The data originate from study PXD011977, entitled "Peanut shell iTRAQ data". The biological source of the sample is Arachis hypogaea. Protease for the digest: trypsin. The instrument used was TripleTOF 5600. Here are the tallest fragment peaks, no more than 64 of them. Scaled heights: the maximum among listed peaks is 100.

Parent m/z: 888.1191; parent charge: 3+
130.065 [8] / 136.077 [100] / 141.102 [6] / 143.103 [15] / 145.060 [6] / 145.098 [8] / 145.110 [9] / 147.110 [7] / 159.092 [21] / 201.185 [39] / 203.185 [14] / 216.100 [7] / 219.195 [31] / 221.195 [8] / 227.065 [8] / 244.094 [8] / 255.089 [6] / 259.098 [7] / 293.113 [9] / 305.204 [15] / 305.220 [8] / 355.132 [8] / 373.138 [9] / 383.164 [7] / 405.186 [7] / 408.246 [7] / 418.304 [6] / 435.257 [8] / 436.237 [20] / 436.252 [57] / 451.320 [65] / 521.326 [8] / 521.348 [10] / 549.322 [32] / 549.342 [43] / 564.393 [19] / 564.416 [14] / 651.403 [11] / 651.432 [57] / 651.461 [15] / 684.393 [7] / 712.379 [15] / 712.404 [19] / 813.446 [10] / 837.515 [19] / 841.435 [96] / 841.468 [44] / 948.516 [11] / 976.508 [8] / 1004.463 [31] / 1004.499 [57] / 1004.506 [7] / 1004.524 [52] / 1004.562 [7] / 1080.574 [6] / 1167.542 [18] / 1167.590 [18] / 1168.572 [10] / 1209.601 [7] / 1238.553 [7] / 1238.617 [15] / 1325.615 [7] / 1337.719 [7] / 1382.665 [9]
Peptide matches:
1) [+304.2054]-MIYEYYASGAEDQWSLK[+304.2054] (confidence 99%)
Modified residues: an iTRAQ 8-plex tag on the N-terminus and an iTRAQ 8-plex tag on K17; Calculated monoisotopic mass: 2661.3246 Da; Share of listed intensity explained: 51%; Bonds covered: 13 of 16; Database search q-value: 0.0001; Precursor neutral mass: 2661.335 Da; Residues the ladder does not order: A10-Q13
Peak labels: y1+ = 451.320 | y2+ = 564.393 | y3+ = 651.432 | y4+ = 837.515 | y9+ = 1337.719 | b1+ = 436.252 | b2+ = 549.342 | b3+ = 712.404 | b4+ = 841.435 | b5+ = 1004.506 | b6+ = 1167.590 | b7+ = 1238.617 | b8+ = 1325.615 | b9+ = 1382.665 | a2+ = 521.348 | a3+ = 684.393 | a4+ = 813.446 | a5+ = 976.508 | SG internal = 145.060 | ASG internal = 216.100 | DQ internal = 244.094 | YE internal = 293.113 | EDQ internal = 373.138 | imm. Y = 136.077 | imm. W = 159.092